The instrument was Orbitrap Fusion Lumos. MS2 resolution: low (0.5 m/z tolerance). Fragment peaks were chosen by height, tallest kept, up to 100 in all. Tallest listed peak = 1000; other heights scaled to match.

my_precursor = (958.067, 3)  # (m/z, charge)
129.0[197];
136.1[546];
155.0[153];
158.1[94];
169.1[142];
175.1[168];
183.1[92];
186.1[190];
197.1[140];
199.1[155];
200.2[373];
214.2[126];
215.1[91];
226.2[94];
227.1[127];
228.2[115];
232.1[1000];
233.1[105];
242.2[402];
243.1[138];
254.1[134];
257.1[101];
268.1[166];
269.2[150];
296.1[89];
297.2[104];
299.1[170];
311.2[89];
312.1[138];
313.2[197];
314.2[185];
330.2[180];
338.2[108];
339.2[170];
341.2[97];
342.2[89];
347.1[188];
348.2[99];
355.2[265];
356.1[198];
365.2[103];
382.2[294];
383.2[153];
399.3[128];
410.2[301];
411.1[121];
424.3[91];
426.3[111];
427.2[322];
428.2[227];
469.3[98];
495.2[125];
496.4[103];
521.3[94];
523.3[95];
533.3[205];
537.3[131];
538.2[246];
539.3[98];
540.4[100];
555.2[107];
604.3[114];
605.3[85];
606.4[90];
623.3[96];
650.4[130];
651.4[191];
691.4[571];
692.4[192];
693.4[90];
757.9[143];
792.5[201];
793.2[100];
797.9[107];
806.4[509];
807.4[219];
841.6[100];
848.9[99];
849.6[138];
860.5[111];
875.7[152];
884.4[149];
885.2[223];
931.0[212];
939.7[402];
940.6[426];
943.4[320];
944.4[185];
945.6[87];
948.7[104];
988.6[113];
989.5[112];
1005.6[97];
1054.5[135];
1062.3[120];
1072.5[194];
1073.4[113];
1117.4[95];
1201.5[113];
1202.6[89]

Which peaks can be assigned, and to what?
232.1 -> y2; 691.4 -> y6; 806.4 -> y7; 200.2 -> b3; 427.2 -> b5; 943.4 -> y8; 538.2 -> b6-NH3 or y13+++; 807.4 -> y7 iso1; 533.3 -> y4; 129.0 -> b2; 1072.5 -> y9; 692.4 -> y6 iso1; 651.4 -> b7-NH3; 347.1 -> y3; 944.4 -> y8 iso1; 330.2 -> y3-NH3; 175.1 -> y1; 650.4 -> b7-H2O; 399.3 -> a5; 214.2 -> y2-H2O or b5++; 604.3 -> y5; 1201.5 -> y10; 1073.4 -> y9 iso1; 555.2 -> b6; 297.2 -> b4-NH3; 296.1 -> b4-H2O; 1202.6 -> y10 iso1

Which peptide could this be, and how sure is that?
GAANLQLIQALS(+79.97)DS(+79.97)EEEHDSAWDGR (confidence 0.99)

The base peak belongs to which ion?
The ion y2 gives the peak at m/z 232.1; it corresponds to the last 2 residues (GR), charge 1+.